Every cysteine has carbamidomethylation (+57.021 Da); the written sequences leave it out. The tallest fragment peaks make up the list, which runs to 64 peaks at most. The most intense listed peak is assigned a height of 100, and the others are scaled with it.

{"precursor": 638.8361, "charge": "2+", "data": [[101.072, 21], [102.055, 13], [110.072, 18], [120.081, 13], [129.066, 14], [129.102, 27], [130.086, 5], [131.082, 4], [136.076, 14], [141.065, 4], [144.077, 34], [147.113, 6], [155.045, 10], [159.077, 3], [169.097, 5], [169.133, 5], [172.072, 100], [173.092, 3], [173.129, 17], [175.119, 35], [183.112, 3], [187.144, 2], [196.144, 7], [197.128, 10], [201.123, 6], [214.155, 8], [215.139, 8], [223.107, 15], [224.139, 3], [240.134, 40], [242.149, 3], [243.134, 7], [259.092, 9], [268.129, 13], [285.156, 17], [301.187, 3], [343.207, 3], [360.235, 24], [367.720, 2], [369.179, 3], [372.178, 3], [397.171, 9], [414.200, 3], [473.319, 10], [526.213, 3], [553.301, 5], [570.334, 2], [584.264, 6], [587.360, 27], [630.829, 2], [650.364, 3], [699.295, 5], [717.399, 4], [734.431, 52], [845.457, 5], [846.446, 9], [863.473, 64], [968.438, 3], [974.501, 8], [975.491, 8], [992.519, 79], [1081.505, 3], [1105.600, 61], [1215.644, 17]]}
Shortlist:
* [+43.0058]-QIEEFNIGKR (moderate)
Peak annotations: y1 175.119, y3 360.235, y4 473.319, y5 587.360, y6 734.431, y6++ 367.720, y7 863.473, y8 992.519, y9 1105.600, y9++ 553.301, b1 172.072, b2 285.156, b3 414.200, y3-NH3 343.207, y5-NH3 570.334, y6-NH3 717.399, y7-H2O 845.457, y7-NH3 846.446, y8-H2O 974.501, y8-NH3 975.491, b2-NH3 268.129, b3-NH3 397.171, b4-NH3 526.213, a1 144.077, IE-CO internal 215.139, IE internal 243.134, EE internal 259.092, IEE internal 372.178, Imm-Q 101.072, Imm-E 102.055, Imm-F 120.081

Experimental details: The sample was prepared from Homo sapiens. The sample: strain: MCF7; material: whole cell lysate; extract: affinity pull-down on immobilised UNC0965 (biotinylated UNC0638). Digestion enzyme: trypsin. Acquisition instrument: Q Exactive. The peak lists were processed by MaxQuant, which moves fragments of known charge to their 1+ m/z.